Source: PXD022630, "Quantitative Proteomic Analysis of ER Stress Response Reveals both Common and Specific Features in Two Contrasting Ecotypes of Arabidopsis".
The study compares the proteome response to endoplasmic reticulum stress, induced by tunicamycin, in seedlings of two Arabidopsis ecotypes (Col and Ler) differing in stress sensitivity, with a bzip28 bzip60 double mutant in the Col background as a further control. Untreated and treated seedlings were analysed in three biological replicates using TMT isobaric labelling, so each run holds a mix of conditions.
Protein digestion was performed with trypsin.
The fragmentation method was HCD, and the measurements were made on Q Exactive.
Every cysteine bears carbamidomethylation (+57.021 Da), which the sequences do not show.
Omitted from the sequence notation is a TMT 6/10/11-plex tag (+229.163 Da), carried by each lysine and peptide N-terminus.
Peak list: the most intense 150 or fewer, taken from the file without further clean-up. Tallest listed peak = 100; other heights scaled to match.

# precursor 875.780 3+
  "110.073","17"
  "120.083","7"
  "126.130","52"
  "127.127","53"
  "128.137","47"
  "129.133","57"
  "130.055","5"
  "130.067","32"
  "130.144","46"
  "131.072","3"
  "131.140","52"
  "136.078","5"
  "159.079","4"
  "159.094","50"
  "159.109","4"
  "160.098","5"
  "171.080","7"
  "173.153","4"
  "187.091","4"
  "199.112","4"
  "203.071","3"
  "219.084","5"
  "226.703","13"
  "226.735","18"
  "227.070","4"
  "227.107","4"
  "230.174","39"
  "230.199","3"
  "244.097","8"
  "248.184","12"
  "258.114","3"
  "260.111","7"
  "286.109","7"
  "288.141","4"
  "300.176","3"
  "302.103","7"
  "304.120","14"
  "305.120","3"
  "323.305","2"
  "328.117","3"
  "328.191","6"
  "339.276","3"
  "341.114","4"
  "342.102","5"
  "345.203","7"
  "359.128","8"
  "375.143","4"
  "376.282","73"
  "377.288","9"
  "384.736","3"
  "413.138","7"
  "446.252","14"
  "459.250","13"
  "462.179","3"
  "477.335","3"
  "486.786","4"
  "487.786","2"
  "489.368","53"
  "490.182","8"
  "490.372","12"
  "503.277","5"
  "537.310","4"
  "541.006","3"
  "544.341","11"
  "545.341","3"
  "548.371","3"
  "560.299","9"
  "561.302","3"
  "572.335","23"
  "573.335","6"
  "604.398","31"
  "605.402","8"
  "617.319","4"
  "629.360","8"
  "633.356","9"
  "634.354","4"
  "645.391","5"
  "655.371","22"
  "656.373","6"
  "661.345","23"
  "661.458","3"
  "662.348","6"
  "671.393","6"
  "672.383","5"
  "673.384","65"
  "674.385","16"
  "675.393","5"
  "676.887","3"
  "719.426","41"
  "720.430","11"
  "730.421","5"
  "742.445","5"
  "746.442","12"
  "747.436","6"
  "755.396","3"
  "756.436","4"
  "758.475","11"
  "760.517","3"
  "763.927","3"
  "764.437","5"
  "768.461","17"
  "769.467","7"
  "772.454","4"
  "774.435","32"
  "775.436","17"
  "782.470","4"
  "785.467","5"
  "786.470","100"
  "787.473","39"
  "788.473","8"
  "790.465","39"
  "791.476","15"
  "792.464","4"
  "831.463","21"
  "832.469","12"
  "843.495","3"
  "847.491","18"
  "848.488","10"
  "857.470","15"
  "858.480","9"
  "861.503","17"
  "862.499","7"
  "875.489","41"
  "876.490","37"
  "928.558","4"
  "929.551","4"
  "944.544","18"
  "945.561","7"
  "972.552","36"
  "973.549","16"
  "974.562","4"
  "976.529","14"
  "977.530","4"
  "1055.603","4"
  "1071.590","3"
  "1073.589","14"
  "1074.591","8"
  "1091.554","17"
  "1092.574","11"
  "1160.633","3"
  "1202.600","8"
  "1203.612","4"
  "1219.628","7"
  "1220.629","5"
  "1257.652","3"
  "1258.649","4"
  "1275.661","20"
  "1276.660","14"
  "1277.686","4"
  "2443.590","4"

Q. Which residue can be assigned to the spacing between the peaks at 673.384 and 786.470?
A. The observed gap, 113.086, agrees with the residue mass of leucine or isoleucine (L/I), 113.084.

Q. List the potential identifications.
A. DNLTLWTSDMQDDAADDIK
Certainty: 99%

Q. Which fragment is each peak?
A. 376.282: y1 | 489.368: y2 | 604.398: y3 | 719.426: y4 | 790.465: y5 | 861.503: y6 | 976.529: y7 | 1091.554: y8 | 1219.628: y9 | 345.203: b1 | 459.250: b2 | 572.335: b3 | 673.384: b4 | 786.470: b5 | 972.552: b6 | 1160.633: b8 | 1275.661: b9 | 772.454: y5-H2O | 843.495: y6-H2O | 1202.600: y9-NH3 | 655.371: b4-H2O | 768.461: b5-H2O | 1257.652: b9-H2O | 1258.649: b9-NH3 | 544.341: a3 | 645.391: a4 | 758.475: a5 | 944.544: a6 | 203.071: SD internal | 244.097: QD internal | 258.114: DAA internal | 260.111: MQ internal | 286.109: TSD-H2O internal | 288.141: WT internal | 300.176: LW internal | 302.103: DDA internal | 304.120: TSD internal | 359.128: QDD internal | 375.143: DMQ internal | 462.179: SDMQ internal | 159.094: imm W | 230.174: whole tag | 126.130: reporter | 127.127: reporter | 128.137: reporter | 129.133: reporter | 130.144: reporter | 131.140: reporter | 160.098: imm W M+1 | 305.120: TSD internal M+1 | 377.288: y1 M+1 | 490.372: y2 M+1 | 545.341: a3 M+1 | 573.335: b3 M+1 | 605.402: y3 M+1 | 656.373: b4-H2O M+1 | 674.385: b4 M+1 | 675.393: b4 M+2 | 720.430: y4 M+1 | 769.467: b5-H2O M+1 | 787.473: b5 M+1 | 788.473: b5 M+2 | 791.476: y5 M+1 | 862.499: y6 M+1 | 945.561: a6 M+1 | 973.549: b6 M+1 | 974.562: b6 M+2 | 977.530: y7 M+1 | 1092.574: y8 M+1 | 1203.612: y9-NH3 M+1 | 1220.629: y9 M+1 | 1276.660: b9 M+1

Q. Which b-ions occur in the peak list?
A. b1, b2, b3, b4, b5, b6, b8 and b9.

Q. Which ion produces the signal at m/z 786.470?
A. m/z 786.470 corresponds to b5, i.e. the first 5 residues (DNLTL), charge 1+.

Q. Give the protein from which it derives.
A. GRF1 (AXX17_At4g10320, A0A178UZ53), residues 234 to 252.